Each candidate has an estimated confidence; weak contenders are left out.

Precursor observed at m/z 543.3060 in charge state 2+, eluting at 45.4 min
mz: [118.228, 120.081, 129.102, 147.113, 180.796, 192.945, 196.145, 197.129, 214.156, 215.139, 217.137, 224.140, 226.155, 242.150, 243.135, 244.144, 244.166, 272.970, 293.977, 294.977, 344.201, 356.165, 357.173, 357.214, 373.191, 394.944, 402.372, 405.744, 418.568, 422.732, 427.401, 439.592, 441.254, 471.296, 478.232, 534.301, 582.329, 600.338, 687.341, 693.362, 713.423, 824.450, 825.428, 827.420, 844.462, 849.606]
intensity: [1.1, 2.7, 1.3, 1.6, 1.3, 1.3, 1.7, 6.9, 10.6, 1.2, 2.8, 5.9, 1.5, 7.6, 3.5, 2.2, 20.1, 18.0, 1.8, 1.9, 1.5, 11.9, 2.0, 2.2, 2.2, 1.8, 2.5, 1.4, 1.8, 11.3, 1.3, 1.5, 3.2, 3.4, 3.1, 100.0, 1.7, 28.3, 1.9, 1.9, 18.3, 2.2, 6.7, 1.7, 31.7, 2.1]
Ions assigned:
y1 147.113
y2 244.166
y4 471.296
y5 600.338
y6 713.423
y6++ 357.214
y7 844.462
y7++ 422.732
b2 242.150
b3 373.191
y1-H2O 129.102
y2-H2O 226.155
y5-H2O 582.329
b2-H2O 224.140
b3-NH3 356.165
a2 214.156
p-H2O++ 534.301
int IE-CO 215.139
int IE 243.135
Peptide call: QLMIENLPK - firm
Mods: none | Precursor error: +2.2 ppm | Matched intensity: 77% | Protein's organism: Homo sapiens

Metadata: Origin (species): Homo sapiens. Method used for fragmentation: HCD.